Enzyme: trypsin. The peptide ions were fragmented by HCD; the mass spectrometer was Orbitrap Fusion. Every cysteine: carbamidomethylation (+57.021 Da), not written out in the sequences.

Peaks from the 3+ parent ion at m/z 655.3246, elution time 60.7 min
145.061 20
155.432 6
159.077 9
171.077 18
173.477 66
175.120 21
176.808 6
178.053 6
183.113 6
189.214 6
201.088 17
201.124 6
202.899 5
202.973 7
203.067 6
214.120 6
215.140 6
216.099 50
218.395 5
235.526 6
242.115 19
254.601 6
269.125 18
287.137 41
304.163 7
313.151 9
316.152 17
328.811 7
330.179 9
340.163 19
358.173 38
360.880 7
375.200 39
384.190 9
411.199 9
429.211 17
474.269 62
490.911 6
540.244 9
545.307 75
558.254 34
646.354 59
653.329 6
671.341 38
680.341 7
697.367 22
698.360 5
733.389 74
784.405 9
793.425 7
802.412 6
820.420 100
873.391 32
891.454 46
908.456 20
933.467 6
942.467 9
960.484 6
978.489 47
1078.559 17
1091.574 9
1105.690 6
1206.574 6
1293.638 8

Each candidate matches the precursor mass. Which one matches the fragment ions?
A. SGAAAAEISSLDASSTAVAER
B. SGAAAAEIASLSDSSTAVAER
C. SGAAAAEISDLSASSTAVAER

SGAAAAEISDLSASSTAVAER, choice C. Matches (b and y ions) = 18 for A, 16 for B and 20 for C.

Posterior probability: 0.99
Assigned peaks:
820.420  y8
545.307  y5
733.389  y7
474.269  y4
646.354  y6
216.099  b3
978.489  y10
891.454  y9
287.137  b4
375.200  y3
671.341  b8
358.173  b5
558.254  b7
873.391  b10
175.120  y1
145.061  b2
340.163  b5-H2O
269.125  b4-H2O
429.211  b6
316.152  int(ISD)
201.088  int(AE)
159.077  int(SA)
540.244  b7-H2O
330.179  a5
1091.574  y11
411.199  b6-H2O
1293.638  y13
304.163  y2
203.067  int(SD)
960.484  y10-H2O
653.329  b8-H2O
802.412  y8-H2O
183.113  int(IS-H2O)
201.124  int(IS)
214.120  int(AAA)